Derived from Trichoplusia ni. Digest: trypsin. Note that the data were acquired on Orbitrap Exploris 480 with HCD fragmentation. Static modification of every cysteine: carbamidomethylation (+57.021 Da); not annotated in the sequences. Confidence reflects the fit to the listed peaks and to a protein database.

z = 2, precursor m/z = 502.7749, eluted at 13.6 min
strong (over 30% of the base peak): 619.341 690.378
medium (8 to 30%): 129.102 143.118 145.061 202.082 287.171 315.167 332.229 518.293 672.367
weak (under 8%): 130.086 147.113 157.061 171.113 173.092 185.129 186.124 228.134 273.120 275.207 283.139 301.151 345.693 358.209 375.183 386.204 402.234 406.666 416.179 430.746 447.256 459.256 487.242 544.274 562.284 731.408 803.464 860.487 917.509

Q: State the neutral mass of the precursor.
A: Multiplying (m/z − 1.00728) by 2 gives a neutral mass of 1003.535 Da.

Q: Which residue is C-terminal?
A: K = lysine.

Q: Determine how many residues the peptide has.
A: 11 residues long.

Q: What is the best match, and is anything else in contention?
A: SGGIATADGKK
P(correct): 90%

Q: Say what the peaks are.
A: 129.102 y(1)-18, 130.086 y(1)-17, 143.118 internal-GI-28, 145.061 b(2), 147.113 y(1), 171.113 internal-GI, 173.092 internal-AT, 185.129 internal-IA, 186.124 internal-GK, 202.082 b(3), 228.134 internal-GGI, 275.207 y(2), 287.171 a(4), 301.151 internal-DGK, 315.167 b(4), 332.229 y(3), 345.693 y(7)^2+, 358.209 a(5), 386.204 b(5), 402.234 y(8)^2+, 430.746 y(9)^2+, 447.256 y(4), 459.256 y(10)^2+, 518.293 y(5), 619.341 y(6), 672.367 y(7)-18, 690.378 y(7), 803.464 y(8), 860.487 y(9), 917.509 y(10)

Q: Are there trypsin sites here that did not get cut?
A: Number missed: 1, directly after K10.

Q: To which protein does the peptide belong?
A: Zinc finger protein chinmo-like isoform X1 (LOC113493138, A0A7E5VES0), residues 368 to 378.

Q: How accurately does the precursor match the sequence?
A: The error is +5.4 ppm, given a calculated m/z of 502.7722.